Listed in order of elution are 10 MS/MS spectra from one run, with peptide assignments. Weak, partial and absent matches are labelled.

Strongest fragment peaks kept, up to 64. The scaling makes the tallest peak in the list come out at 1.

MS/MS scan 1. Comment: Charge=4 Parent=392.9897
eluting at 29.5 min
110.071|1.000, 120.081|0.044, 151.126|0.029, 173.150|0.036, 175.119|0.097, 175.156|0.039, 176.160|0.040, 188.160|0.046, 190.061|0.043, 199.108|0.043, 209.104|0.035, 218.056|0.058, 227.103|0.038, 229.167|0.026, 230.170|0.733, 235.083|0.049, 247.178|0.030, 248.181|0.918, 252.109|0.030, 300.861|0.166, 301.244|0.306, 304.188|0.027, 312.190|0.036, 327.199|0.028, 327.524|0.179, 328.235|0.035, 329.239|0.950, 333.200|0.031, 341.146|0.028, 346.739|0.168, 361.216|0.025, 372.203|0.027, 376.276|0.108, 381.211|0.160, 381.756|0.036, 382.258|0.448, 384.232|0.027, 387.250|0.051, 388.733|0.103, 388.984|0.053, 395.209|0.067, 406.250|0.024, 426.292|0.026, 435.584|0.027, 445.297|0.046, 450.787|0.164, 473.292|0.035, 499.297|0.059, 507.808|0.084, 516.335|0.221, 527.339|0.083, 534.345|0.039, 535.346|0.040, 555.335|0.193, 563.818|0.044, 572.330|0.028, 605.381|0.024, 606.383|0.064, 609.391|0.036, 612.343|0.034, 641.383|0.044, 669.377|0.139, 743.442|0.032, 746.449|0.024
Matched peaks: no assignments
Best match: not identified

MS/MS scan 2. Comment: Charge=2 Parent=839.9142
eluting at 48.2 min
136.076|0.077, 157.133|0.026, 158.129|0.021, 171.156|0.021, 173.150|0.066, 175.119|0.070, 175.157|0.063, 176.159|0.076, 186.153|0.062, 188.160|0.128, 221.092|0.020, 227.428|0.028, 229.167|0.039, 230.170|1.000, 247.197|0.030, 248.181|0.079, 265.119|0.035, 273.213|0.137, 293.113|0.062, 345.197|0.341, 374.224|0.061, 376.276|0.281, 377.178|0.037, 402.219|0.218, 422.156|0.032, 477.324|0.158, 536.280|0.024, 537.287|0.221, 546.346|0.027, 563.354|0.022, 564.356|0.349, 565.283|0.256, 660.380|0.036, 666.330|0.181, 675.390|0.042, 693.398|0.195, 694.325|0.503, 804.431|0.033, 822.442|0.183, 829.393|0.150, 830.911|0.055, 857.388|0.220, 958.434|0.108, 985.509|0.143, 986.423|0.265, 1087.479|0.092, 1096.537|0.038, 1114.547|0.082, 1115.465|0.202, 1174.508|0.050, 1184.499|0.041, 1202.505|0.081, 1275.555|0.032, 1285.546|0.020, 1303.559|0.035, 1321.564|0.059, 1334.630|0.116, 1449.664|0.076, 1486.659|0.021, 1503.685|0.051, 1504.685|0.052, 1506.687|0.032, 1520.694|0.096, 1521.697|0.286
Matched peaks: no assignments
Best match: none found

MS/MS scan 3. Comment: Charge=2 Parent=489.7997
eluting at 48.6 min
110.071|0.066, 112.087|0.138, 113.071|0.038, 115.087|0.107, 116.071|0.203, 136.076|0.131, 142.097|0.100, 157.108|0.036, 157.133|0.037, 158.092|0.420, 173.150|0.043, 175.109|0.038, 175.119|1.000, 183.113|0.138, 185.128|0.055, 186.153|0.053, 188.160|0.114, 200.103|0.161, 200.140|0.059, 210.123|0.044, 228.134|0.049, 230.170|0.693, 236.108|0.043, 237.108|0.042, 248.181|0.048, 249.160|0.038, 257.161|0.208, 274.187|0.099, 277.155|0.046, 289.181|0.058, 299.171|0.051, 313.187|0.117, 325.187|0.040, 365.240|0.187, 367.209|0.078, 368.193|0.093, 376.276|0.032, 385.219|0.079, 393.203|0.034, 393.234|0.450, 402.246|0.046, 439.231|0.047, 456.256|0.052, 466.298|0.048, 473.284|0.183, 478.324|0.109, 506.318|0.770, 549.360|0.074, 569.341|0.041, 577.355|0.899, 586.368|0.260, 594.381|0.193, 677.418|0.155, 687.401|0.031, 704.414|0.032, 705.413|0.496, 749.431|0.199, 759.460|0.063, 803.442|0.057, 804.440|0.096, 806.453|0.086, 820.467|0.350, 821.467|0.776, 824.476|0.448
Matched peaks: no assignments
Best match: none found

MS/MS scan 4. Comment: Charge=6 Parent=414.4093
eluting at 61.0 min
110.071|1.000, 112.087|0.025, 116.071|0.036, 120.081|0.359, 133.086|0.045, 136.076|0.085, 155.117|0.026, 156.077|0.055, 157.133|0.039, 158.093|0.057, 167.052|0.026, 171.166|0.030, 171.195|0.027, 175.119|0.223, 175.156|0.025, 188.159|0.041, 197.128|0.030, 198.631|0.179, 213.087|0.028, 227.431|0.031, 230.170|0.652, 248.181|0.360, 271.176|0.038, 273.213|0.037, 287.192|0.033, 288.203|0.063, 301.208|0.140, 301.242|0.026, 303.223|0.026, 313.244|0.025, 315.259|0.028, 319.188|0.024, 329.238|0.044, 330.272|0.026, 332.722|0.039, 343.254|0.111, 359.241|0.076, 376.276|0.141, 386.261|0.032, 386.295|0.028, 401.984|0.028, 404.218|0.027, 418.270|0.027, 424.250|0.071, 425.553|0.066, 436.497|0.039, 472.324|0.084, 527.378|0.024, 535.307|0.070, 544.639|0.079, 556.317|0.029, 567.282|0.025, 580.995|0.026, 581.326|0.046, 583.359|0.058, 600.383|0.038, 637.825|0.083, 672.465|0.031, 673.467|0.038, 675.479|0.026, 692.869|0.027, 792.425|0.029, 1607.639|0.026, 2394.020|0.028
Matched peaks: no assignments
Best match: unassigned

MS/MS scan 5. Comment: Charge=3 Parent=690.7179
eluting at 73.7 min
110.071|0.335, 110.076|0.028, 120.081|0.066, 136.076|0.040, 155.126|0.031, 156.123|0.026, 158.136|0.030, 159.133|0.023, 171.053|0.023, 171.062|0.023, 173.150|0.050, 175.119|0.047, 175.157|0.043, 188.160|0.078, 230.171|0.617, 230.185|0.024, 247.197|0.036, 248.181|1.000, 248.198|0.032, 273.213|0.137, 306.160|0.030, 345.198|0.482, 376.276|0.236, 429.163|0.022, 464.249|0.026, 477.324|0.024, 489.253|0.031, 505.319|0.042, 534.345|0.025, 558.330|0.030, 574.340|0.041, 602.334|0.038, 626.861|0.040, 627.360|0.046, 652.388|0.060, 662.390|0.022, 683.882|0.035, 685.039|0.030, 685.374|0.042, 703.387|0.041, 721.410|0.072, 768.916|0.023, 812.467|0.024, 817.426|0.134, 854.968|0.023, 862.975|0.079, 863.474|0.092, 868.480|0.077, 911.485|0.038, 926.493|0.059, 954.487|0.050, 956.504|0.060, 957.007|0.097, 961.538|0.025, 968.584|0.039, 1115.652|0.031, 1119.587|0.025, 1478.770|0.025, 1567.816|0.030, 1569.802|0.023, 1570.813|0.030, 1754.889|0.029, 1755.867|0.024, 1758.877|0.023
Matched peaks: no assignments
Best match: unknown

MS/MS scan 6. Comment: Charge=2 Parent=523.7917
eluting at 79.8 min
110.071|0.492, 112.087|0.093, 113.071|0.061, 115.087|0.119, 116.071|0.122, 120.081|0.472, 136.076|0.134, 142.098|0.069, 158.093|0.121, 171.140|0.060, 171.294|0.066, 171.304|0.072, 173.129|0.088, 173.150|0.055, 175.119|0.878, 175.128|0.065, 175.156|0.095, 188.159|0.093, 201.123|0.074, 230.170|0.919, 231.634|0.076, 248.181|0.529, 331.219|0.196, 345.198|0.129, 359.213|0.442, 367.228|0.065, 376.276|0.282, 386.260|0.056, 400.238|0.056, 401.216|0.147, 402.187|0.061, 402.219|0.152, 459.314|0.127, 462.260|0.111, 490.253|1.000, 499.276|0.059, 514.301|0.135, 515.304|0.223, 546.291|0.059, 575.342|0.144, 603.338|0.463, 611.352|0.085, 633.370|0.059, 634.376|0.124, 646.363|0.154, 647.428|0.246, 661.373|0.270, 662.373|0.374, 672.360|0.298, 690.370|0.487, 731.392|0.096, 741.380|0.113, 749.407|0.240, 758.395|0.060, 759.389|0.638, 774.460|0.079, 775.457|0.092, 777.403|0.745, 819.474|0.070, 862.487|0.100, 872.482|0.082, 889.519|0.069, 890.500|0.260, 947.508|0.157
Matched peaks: no assignments
Best match: unknown

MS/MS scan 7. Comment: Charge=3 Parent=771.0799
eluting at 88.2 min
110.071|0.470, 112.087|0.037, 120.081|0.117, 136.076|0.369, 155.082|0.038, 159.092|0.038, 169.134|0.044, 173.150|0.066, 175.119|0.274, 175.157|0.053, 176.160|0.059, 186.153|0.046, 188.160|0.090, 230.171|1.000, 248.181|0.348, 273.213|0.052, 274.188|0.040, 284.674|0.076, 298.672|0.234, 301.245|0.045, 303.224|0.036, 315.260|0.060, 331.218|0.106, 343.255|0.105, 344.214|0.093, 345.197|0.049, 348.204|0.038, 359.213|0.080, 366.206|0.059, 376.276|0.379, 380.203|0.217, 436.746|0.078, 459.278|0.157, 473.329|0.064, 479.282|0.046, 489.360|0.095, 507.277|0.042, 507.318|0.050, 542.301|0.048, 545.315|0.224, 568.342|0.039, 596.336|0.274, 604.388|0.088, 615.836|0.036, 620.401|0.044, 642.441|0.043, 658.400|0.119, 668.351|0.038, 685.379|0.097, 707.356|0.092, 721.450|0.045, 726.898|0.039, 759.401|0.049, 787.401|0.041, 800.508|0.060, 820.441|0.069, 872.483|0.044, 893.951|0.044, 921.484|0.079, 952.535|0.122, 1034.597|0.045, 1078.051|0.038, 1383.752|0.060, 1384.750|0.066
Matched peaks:
mz,ion
175.119,y1 +R
685.379,y5
952.535,y8 +GPL
331.218,b1 +[TMT6plex]-T
459.278,b2 +Q
596.336,b3 +H
298.672,b3²⁺
759.401,b4 +Y
380.203,b4²⁺
872.483,b5 +L
436.746,b5²⁺
668.351,y5-NH3
303.224,a1
568.342,a3
348.204,int. PLH
110.071,immonium H
112.087,immonium R-NH3
136.076,immonium Y
230.171,tag ion
Best match: [TMT6plex]-TQHYLLQMDGPLPLHYR (0.95)
Share of listed intensity explained: 51%
Order not fixed by the main ion series: L6-D9, G10-L12, P13-Y16

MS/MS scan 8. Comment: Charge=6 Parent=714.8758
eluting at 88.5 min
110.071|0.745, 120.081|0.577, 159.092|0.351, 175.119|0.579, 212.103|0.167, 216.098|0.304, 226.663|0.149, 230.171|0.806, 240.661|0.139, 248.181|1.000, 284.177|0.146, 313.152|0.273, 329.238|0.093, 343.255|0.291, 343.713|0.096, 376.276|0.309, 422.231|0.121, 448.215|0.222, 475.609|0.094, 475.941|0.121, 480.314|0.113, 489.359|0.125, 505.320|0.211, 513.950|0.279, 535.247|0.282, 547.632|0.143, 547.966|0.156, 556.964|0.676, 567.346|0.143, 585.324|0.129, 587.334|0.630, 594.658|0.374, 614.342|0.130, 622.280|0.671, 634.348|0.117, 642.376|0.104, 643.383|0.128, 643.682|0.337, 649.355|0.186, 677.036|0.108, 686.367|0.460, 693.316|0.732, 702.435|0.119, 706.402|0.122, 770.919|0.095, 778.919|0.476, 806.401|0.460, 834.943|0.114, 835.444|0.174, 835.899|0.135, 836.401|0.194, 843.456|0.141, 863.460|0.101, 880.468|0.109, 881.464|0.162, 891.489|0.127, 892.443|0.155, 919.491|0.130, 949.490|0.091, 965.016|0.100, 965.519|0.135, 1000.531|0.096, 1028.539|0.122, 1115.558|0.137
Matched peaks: no assignments
Best match: no peptide assigned

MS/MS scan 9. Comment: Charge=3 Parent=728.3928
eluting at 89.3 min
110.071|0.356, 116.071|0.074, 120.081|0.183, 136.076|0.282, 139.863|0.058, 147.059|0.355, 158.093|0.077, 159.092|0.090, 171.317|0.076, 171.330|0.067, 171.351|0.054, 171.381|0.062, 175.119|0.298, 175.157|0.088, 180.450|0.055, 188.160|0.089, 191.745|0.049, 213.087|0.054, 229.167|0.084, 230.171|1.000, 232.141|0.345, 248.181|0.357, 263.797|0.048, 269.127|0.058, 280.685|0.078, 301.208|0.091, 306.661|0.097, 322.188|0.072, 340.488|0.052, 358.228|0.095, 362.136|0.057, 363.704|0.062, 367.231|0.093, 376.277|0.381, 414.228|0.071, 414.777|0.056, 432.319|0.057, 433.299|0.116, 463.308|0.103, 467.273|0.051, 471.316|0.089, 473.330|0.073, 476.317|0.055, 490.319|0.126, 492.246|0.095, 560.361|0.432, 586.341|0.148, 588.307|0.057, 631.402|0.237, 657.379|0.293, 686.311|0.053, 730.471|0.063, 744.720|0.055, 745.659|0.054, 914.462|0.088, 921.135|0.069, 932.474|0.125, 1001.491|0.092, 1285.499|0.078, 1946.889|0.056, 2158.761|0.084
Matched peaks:
mz,ion
376.277,y1 +K[+229.1629]
463.308,y2 +S
560.361,y3 +P
280.685,y3²⁺
631.402,y4 +A
730.471,y5 +V
471.316,b3 +[+229.1629]-LAG
586.341,b4 +D
657.379,b5 +A
932.474,b7 +C[+71.0371]T
914.462,b7-H2O
136.076,immonium Y
230.171,tag ion
Best match: [+229.1629]-LAGDAC[+71.0371]TC[+71.0371]LYAVAPSK[+229.1629] (0.90)

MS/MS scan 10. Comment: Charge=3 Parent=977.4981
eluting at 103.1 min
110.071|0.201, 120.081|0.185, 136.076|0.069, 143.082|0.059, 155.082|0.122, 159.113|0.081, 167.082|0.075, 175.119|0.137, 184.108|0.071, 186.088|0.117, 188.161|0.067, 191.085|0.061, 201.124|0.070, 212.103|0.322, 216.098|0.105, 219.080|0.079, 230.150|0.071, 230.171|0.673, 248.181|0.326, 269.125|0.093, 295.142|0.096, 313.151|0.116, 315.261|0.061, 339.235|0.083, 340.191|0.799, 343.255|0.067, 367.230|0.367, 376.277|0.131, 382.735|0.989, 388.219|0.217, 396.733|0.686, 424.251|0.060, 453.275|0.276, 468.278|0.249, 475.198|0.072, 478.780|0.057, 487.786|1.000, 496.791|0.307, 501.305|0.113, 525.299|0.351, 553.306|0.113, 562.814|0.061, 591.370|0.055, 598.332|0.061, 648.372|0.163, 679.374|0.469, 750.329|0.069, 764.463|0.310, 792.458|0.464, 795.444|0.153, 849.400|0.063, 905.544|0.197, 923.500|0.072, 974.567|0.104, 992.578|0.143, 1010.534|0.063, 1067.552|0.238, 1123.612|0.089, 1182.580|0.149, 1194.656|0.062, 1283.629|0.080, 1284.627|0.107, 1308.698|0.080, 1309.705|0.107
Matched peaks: no assignments
Best match: not identified

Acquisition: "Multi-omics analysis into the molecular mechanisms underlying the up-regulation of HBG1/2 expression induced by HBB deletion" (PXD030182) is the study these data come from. Organism: Homo sapiens. The sample: strain: HUDEP2; material: cells; mixed conditions: wild type and HBB knockout. Digested with trypsin. The instrument in this experiment was LTQ Orbitrap; ions were fragmented by HCD.